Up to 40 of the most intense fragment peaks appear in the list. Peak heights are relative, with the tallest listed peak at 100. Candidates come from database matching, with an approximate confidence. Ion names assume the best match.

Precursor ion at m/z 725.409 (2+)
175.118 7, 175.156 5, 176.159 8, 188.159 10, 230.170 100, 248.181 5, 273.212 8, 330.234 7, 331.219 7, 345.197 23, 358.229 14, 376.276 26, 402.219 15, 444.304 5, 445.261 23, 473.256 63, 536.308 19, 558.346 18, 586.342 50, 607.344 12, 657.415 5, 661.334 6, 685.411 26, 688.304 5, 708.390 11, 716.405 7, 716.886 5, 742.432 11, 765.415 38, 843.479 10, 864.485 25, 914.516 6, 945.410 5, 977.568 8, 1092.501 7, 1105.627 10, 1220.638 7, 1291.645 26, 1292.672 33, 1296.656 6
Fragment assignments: intact tag at 230.170; b1 at 345.197; y1 at 376.276; b2 at 402.219; a3 at 445.261; b3 at 473.256; y2 at 536.308; a4 at 558.346; b4 at 586.342; y3 at 607.344; a5 at 657.415; b5 at 685.411; y4 at 708.390; precursor-18^2 at 716.405; b6 at 742.432; y5 at 765.415; b7 at 843.479; y6 at 864.485; b8 at 914.516; y7 at 977.568; y9 at 1105.627
Best match: (+229.16)-DGAIVGTAC(+57.02)K(+229.16) (60%); or (+229.16)-DGALVGTAC(+57.02)K(+229.16) (35%)
The sequence fits with Ile and with Leu.
Observed mass: 1448.803 Da

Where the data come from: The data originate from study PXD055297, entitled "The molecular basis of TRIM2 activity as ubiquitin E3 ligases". The study covers Homo sapiens and Mus musculus. The sample: method: TMT isobaric labelling, high pH reversed-phase fractionation, nanoLC-MS/MS DDA; fraction: fraction 11. Protease for the digest: trypsin. Spectra were acquired by HCD fragmentation.